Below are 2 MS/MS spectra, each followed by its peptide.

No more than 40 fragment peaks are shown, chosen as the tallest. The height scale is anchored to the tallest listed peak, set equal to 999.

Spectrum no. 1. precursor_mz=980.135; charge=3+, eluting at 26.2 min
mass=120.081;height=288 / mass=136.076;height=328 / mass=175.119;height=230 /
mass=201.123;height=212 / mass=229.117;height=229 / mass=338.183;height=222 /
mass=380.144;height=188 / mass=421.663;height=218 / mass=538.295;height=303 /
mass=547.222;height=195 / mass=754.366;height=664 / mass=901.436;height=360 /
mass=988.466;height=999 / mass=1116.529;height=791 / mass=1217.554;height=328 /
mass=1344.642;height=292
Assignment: KTENSENLSVDLTYDIQSFTDTVYR
Estimated confidence: good, 90%
Modified residues: none | Bonds covered: 9 of 24 | Order not shown by the fragments: K1-D11, L12-Y14, D15-I16, T20-D21, T22-V23
Assigned peaks: y1 +R 175.12 | y2 +Y 338.18 | y4 +TV 538.30 | y6 +TD 754.37 | y7 +F 901.44 | y8 +S 988.47 | y9 +Q 1116.53 | y11 +DI 1344.64 | b11 1217.55 | LS internal 201.12 | DL internal 229.12 | TYD internal 380.14 | F immonium 120.08 | Y immonium 136.08

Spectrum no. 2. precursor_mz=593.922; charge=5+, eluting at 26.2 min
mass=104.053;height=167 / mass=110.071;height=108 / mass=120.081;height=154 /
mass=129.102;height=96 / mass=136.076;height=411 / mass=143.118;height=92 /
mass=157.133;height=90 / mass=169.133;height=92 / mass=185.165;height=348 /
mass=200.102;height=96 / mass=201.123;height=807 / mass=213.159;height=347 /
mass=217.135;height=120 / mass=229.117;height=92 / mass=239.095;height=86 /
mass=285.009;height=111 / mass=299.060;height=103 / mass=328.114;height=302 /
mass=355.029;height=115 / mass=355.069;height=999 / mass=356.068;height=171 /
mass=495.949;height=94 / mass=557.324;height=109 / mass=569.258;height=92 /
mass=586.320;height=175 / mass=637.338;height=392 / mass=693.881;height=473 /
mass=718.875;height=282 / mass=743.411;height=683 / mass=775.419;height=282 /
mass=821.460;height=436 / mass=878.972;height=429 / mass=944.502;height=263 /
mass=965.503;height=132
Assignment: VILPDDIGAALMDGVVLC[+57.0215]HLANHIRPR
Estimated confidence: good, 90%
Modified residues: carbamidomethylation on C18 | Bonds covered: 8 of 26 | Order not shown by the fragments: V1-I2, L3-L11, G14-V15, H19-R27
Assigned peaks: y9++ 557.32 | y10++ +C[+57.0215] 637.34 | y11++ +L 693.88 | y12++ +V 743.41 | y12+++ 495.95 | y14++ +GV 821.46 | y15++ +D 878.97 | y15+++ 586.32 | y16++ +M 944.50 | b2 +VI 213.16 | y6-NH3 775.42 | a2 185.17 | GAA internal 200.10 | DI-CO internal 201.12 | DI internal 229.12 | PDD internal 328.11 | PDDIGA internal 569.26 | M immonium 104.05 | H immonium 110.07

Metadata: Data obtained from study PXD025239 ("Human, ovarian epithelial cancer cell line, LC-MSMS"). This one is from Homo sapiens. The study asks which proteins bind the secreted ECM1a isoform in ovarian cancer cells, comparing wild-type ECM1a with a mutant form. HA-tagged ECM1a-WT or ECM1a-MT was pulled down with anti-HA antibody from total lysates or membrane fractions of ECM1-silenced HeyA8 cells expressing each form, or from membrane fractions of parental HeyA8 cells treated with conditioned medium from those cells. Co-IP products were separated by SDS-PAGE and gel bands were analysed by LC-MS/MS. The sample: strain: HeyA8; material: cells; genotype: ECM1 shRNA + HA-ECM1a wild type overexpression; extract: anti-HA co-IP, membrane fraction. The protein sample was treated with trypsin for digestion. Tandem mass spectra were obtained on Q Exactive by means of HCD fragmentation.